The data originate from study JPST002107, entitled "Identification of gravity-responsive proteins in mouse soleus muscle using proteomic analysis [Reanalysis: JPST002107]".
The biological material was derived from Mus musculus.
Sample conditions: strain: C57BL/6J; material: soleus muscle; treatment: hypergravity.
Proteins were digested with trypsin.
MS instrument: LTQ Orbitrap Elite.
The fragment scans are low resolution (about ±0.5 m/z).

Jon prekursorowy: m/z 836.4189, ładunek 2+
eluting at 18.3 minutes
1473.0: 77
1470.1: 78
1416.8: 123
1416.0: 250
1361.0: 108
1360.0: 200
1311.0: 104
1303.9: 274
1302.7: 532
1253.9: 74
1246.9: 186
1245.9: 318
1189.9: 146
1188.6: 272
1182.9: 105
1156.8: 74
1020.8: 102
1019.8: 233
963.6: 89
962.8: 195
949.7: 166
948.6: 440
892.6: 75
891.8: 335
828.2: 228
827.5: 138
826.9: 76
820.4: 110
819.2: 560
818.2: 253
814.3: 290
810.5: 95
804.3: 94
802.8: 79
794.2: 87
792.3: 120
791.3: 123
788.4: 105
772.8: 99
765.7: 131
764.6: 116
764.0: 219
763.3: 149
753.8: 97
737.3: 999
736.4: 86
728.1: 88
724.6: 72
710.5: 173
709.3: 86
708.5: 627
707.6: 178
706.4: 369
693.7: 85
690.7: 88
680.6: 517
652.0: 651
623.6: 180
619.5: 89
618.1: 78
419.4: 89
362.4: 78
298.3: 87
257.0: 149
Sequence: [Carbamidomethyl]-AQIGGPEAGKSEQSGAK (moderate, 75%); else AQIGGPEAGK[Carbamidomethyl]SEQSGAK (very weak, 5%); else anything else (very weak, 20%)
Identified fragments for the leading candidate:
1473.0: 77 [none]
1470.1: 78 [none]
1416.8: 123 [none]
1416.0: 250 [y15]
1361.0: 108 [none]
1360.0: 200 [none]
1311.0: 104 [b13]
1303.9: 274 [y14 M+1]
1302.7: 532 [y14]
1253.9: 74 [none]
1246.9: 186 [y13 M+1]
1245.9: 318 [y13]
1189.9: 146 [none]
1188.6: 272 [y12]
1182.9: 105 [b12]
1156.8: 74 [none]
1020.8: 102 [none]
1019.8: 233 [none]
963.6: 89 [y10 M+1]
962.8: 195 [y10]
949.7: 166 [b10-H2O M+1]
948.6: 440 [b10-H2O]
892.6: 75 [y9 M+1]
891.8: 335 [y9]
828.2: 228 [none]
827.5: 138 [p-H2O 2+]
826.9: 76 [none]
820.4: 110 [none]
819.2: 560 [none]
818.2: 253 [none]
814.3: 290 [none]
810.5: 95 [none]
804.3: 94 [none]
802.8: 79 [none]
794.2: 87 [none]
792.3: 120 [none]
791.3: 123 [none]
788.4: 105 [none]
772.8: 99 [y16 2+]
765.7: 131 [none]
764.6: 116 [b8-NH3]
764.0: 219 [none]
763.3: 149 [none]
753.8: 97 [none]
737.3: 999 [none]
736.4: 86 [none]
728.1: 88 [b15 2+]
724.6: 72 [none]
710.5: 173 [b7]
709.3: 86 [none]
708.5: 627 [y15 2+]
707.6: 178 [none]
706.4: 369 [y7]
693.7: 85 [b7-NH3]
690.7: 88 [none]
680.6: 517 [none]
652.0: 651 [y14 2+]
623.6: 180 [y13 2+]
619.5: 89 [y6]
618.1: 78 [none]
419.4: 89 [none]
362.4: 78 [y4]
298.3: 87 [none]
257.0: 149 [none]